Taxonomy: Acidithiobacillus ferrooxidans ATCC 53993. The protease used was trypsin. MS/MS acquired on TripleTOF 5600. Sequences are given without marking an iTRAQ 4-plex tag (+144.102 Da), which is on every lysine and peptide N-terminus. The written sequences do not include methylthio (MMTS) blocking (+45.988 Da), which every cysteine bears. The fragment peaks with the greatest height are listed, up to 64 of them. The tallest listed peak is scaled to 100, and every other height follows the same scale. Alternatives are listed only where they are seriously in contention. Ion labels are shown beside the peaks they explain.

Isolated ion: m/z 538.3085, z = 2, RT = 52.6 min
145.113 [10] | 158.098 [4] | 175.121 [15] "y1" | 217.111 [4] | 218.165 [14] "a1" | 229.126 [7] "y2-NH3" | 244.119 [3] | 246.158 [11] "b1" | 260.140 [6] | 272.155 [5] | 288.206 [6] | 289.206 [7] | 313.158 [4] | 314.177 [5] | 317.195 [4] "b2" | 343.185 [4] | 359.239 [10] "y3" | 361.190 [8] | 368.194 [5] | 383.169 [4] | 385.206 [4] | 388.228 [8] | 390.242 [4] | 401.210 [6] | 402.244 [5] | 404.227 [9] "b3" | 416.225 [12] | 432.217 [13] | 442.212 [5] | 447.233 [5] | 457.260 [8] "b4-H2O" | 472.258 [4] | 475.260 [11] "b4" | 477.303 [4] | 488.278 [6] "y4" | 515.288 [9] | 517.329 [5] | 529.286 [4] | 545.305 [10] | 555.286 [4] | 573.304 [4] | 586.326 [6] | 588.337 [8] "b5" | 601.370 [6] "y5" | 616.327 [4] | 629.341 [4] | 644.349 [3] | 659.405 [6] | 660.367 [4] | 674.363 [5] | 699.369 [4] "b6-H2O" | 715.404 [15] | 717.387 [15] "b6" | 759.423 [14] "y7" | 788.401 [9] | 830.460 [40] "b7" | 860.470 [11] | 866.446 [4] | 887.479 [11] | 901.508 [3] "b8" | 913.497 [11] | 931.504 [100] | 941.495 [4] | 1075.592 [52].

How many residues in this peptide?
A total of 9 residues.

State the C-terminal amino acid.
R = arginine.

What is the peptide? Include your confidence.
TASALEIAR, probability 99%

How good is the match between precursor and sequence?
That is an error of -12.1 ppm, since the calculated m/z is 538.3150.

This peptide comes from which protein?
Metalloprotease TldD (DN052_09525, A0A2W1KG02), residues 2 to 10 (shared; other genes: 1).

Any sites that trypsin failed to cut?
None.